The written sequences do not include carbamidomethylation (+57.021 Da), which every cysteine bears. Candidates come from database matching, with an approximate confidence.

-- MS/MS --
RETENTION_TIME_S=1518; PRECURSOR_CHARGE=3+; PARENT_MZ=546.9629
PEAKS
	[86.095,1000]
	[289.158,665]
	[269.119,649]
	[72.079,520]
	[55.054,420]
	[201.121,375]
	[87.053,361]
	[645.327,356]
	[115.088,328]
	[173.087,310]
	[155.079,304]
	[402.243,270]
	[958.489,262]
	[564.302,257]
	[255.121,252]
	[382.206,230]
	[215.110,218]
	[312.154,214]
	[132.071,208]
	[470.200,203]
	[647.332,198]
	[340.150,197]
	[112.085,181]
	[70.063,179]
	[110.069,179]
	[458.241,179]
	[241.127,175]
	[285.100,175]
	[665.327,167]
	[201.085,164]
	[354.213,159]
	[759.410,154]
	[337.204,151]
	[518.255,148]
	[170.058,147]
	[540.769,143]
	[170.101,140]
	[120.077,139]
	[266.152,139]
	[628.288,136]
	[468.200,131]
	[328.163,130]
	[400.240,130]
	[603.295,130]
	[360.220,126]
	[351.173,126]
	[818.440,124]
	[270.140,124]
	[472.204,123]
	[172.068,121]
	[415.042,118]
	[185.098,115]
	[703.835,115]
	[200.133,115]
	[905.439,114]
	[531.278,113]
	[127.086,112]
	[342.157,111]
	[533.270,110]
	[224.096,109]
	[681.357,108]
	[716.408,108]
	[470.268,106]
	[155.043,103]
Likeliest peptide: LSPGNLVAELNEIGGR
Confidence in the match: 90%
Modifications: none; Precursor error: -4.2 ppm; Intensity explained: 34%; Bond coverage: 6 of 15; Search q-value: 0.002; Residues whose order the peaks leave open: L1-S2, P3-V7, A8-L10, G14-R16
Ion assignments: y3 at 289.158, y4 at 402.243, y5 at 531.278, y6 at 645.327, y9 at 958.489, b2 at 201.121, y2-NH3 at 215.110, b6-H2O at 564.302, internal-PGNL at 382.206, imm. P at 70.063, imm. V at 72.079, imm. L/I at 86.095, imm. R-NH3 at 112.085

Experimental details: The proteins had been digested by trypsin. Instrument for these spectra: 6540 Q-TOF LC/MS.